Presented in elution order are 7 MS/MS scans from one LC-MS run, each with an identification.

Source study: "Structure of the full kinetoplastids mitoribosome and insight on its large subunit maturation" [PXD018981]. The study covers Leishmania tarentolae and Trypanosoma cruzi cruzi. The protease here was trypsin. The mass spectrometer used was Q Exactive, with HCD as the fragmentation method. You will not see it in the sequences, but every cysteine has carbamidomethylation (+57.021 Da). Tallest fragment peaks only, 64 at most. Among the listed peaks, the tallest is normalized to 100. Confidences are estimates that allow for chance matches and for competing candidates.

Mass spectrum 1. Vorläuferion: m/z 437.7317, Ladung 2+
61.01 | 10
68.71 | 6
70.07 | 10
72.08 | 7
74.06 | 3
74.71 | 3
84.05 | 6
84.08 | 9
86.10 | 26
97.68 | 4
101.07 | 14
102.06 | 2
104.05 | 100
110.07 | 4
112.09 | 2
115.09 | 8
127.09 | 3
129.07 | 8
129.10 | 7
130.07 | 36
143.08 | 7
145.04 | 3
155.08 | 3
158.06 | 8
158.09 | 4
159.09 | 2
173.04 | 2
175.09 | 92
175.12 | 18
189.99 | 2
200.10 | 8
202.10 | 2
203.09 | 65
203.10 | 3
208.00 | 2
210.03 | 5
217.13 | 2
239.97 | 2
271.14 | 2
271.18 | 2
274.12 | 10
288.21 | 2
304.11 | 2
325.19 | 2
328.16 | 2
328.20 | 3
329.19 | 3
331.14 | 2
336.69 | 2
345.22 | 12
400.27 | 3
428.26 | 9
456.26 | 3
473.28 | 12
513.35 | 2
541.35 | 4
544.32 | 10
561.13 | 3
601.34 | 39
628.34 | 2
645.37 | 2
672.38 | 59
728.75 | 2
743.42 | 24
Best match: MAAGAQGLR, 0.99
Formula: C35H63N13O11S
Calculated monoisotopic mass: 873.4491 Da
Order not shown by the fragments: none
Peak annotations:
84.05	Q-NH3 immonium
86.10	L/I immonium
101.07	Q immonium
104.05	M immonium
112.09	R-NH3 immonium
115.09	int. AA-CO
129.07	int. AG
143.08	int. AA
158.09	y1-NH3
175.09	a2
175.12	y1
200.10	int. AQ
203.09	b2
271.14	int. AAGA
271.18	y2-NH3
274.12	b3
288.21	y2
328.16	int. AGAQ
328.20	y3-NH3
331.14	b4
345.22	y3
456.26	y4-NH3
473.28	y4
544.32	y5
601.34	y6
672.38	y7
743.42	y8

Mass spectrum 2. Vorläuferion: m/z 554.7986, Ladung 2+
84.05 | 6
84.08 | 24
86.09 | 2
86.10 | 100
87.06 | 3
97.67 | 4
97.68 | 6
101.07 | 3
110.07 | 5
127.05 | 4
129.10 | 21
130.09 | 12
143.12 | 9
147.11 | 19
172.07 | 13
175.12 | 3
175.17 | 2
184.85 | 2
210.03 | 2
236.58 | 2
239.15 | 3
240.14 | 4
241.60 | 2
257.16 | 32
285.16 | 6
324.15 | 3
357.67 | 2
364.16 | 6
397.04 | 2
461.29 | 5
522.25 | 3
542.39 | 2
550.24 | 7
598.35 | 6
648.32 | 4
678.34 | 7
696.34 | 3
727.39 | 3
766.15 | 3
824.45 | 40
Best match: GGGLPEHWKK, 0.99
Formula: C51H77N15O13
Calculated monoisotopic mass: 1107.5825 Da
Order not shown by the fragments: W8-K9
Peak annotations:
84.05	E-H2O immonium
84.08	K-NH3 immonium
86.10	L/I immonium
87.06	a2
110.07	H immonium
129.10	y1-H2O
130.09	y1-NH3
147.11	y1
172.07	b3
257.16	a4
285.16	b4
324.15	int. HW
364.16	int. PEH
461.29	y3
550.24	int. PEHW
598.35	y4
648.32	b7
678.34	int. PEHWK
727.39	y5
824.45	y6

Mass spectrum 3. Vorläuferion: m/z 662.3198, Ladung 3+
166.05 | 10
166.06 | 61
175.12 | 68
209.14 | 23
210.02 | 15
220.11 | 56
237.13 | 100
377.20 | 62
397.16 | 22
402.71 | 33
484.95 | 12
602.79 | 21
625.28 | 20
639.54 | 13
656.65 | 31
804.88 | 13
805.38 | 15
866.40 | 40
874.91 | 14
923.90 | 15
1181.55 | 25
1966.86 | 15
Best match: VHCVERPSSEGVRDMAR, 0.90
Formula: C79H133N29O27S2
Calculated monoisotopic mass: 1983.9367 Da
Order not shown by the fragments: V1-H2, V4-E5, P7-E10, G11-D14, M15-A16
Peak annotations:
175.12	y1
209.14	a2
237.13	b2
377.20	y3
397.16	b3
402.71	y7²⁺
602.79	y11²⁺
625.28	b5
656.65	parent-NH3³⁺
804.88	b14²⁺
805.38	b14²⁺ isotope
866.40	y15-NH3²⁺
874.91	y15²⁺
1181.55	b10

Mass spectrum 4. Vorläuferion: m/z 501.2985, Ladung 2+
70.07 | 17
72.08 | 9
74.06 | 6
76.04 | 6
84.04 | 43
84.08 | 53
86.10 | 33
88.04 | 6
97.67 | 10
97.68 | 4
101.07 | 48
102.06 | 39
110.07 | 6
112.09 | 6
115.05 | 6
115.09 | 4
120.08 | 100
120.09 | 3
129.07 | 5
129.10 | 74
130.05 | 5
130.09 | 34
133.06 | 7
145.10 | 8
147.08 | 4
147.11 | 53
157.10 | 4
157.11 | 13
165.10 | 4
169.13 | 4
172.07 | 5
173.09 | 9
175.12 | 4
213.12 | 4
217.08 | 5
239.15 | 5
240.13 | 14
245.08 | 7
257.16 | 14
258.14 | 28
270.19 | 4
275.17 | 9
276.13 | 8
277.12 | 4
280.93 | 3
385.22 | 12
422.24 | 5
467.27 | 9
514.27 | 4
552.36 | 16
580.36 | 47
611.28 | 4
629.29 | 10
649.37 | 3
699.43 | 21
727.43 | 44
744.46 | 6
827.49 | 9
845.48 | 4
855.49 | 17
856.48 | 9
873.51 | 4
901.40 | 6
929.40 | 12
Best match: RPVGGLFQK, 0.99
Formula: C46H76N14O11
Calculated monoisotopic mass: 1000.5818 Da
Order not shown by the fragments: P2-V3
Peak annotations:
70.07	P immonium
72.08	V immonium
84.04	Q-NH3 immonium
84.08	K-NH3 immonium
86.10	L/I immonium
101.07	Q immonium
112.09	R-NH3 immonium
115.05	int. GG
120.08	F immonium
129.10	y1-H2O
130.09	y1-NH3
147.11	y1
157.10	int. VG
257.16	y2-H2O
258.14	y2-NH3
275.17	y2
276.13	int. FQ
422.24	y3
467.27	b5
552.36	a6
580.36	b6
649.37	y6
699.43	a7
727.43	b7
827.49	a8
845.48	y8
855.49	b8

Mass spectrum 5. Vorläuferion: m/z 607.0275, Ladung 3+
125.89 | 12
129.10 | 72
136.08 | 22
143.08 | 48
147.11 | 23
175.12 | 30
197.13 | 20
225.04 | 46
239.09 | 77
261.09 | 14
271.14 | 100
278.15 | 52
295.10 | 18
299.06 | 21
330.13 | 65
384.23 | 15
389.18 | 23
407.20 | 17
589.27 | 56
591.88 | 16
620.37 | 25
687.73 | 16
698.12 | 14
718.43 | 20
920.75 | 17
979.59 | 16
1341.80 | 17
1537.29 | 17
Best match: AAQLPVPPPKTRPPPPR, 0.90
Formula: C84H139N25O20
Calculated monoisotopic mass: 1818.0628 Da
Order not shown by the fragments: P5-V6, P7-P16
Peak annotations:
143.08	b2
175.12	y1
271.14	b3
384.23	b4
620.37	y11²⁺
718.43	y13²⁺

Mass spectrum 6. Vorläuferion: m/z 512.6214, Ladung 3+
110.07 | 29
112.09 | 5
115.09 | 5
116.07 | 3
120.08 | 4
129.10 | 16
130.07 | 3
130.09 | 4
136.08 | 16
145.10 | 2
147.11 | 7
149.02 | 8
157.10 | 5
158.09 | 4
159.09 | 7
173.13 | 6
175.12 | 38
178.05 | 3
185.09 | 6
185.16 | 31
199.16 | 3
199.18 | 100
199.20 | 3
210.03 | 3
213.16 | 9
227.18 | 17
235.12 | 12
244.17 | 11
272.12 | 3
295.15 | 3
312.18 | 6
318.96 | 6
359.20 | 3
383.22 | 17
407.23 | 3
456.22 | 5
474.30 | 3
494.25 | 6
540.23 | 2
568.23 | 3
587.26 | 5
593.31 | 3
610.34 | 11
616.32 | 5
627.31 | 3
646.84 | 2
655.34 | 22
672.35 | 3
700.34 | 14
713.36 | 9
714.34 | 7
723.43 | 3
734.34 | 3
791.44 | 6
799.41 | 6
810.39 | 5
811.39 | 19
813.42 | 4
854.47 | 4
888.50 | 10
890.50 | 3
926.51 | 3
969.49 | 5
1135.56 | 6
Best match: LLPSRDMLVQAHR, 0.99
Formula: C66H114N22O18S
Calculated monoisotopic mass: 1534.8402 Da
Order not shown by the fragments: P3-R5, V9-Q10
Peak annotations:
110.07	H immonium
112.09	R-NH3 immonium
157.10	int. PS-CO
158.09	y1-NH3
175.12	y1
185.09	int. PS
185.16	int. LV-CO
199.18	a2
213.16	int. LV
227.18	b2
295.15	y2-NH3
312.18	y2
383.22	y3
456.22	int. PSRD
494.25	y4-NH3
587.26	int. PSRDM
610.34	y5
646.84	y11-NH3²⁺
655.34	y11²⁺
700.34	int. PSRDML
723.43	y6
854.47	y7
926.51	b8
969.49	y8

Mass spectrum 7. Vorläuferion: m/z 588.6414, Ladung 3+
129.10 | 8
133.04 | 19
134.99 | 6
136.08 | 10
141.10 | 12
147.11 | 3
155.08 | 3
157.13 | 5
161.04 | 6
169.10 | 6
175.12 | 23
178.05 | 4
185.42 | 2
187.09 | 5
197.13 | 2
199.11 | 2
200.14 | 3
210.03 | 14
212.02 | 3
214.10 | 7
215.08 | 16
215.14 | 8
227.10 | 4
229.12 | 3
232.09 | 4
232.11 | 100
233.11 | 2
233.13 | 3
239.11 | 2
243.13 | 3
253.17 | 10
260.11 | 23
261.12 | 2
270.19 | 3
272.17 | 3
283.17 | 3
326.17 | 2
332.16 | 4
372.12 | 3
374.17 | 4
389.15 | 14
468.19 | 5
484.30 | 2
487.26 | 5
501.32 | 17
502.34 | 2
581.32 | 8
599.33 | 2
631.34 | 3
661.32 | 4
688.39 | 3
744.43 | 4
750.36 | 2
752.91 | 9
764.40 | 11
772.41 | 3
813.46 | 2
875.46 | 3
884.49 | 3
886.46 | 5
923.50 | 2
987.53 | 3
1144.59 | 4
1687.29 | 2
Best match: CVELTPYATLDGLRR, 0.90
Formula: C76H126N22O24S
Calculated monoisotopic mass: 1762.9036 Da
Order not shown by the fragments: C1-V2, L4-T5, P6-D11, G12-R14
Peak annotations:
133.04	a1
136.08	Y immonium
175.12	y1
197.13	int. LT-H2O
199.11	int. TP
215.14	int. LT
229.12	int. VE
232.11	a2
233.13	int. PY-CO
243.13	int. EL
260.11	b2
261.12	int. PY
270.19	int. LR
332.16	int. PYA
389.15	b3
484.30	y4-NH3
501.32	y4
581.32	y10²⁺
599.33	y5-NH3
661.32	int. PYATLD
688.39	y12²⁺
752.91	y13²⁺
813.46	y7-NH3
884.49	y8-NH3